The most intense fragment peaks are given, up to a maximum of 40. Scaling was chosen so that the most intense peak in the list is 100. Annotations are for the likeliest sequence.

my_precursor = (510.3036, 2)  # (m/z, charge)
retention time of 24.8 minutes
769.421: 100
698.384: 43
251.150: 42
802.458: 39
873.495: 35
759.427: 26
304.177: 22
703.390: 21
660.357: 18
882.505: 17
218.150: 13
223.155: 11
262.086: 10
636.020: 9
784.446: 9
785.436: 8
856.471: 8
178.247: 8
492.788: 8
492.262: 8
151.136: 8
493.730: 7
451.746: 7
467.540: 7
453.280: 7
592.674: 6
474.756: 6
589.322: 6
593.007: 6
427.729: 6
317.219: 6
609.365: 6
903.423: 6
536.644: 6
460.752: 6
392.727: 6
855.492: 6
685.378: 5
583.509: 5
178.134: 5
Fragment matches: 218.15 (y2 +AK), 317.22 (y3 +V), 703.39 (b6), 802.46 (b7 +V), 873.50 (b8 +A), 685.38 (b6-H2O), 784.45 (b7-H2O), 785.44 (b7-NH3), 392.73 (b7-H2O++), 855.49 (b8-H2O), 856.47 (b8-NH3)
Peptide call: QRFASIVAK - highly likely
Chemical formula: C46H78N14O12
Calculated mass: 1018.5924 Da
Precursor mass error: +0.3 ppm
Intensity explained: 27%
Backbone bonds with an ion: 3 of 8
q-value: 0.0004
Order taken from the database: Q1-I6

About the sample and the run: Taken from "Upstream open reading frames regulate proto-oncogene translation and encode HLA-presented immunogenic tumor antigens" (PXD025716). The sample is from Homo sapiens. HLA class I immunoaffinity purification with pan-HLA antibody W6/32 from CD34-enriched progenitor cells; peptides separated on 25 cm PepMap nano-LC column, 90 min gradient, Orbitrap Fusion Lumos, data-dependent top-speed CID, m/z 400–650. The sample: material: CD34-enriched hematopoietic progenitor cells from mobilized blood; clinical group: benign (no hematological malignancy); extract: HLA class I peptides (W6/32 immunoaffinity); method: nano-LC-MS/MS, Orbitrap Fusion Lumos, CID, positive. Which protease was used? None; the peptides were measured undigested. These are CID spectra.